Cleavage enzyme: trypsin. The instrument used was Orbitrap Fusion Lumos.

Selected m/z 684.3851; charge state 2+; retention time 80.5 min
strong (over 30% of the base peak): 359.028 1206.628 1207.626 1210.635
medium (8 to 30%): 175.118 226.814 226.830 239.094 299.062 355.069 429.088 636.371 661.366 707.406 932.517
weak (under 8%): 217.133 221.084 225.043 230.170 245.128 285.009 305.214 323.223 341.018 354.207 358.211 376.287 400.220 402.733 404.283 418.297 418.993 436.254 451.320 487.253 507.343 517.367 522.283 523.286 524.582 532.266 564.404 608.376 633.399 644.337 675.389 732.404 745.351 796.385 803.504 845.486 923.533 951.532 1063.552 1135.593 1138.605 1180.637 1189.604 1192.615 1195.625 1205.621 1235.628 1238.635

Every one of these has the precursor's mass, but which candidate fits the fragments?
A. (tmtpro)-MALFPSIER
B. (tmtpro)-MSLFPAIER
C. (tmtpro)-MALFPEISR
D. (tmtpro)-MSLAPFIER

Candidate D, (tmtpro)-MSLAPFIER. b and y ion matches: 4 for A, 8 for B, 3 for C and 10 for D.

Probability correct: 0.99
Peaks accounted for: y1 (175.118) | cleaved tag (305.214) | y3-17 (400.220) | b1 (436.254) | b2 (523.286) | a3 (608.376) | b3 (636.371) | y5-17 (644.337) | y5 (661.366) | b4 (707.406) | y6 (732.404) | y7 (845.486) | a6 (923.533) | y8 (932.517) | b6 (951.532)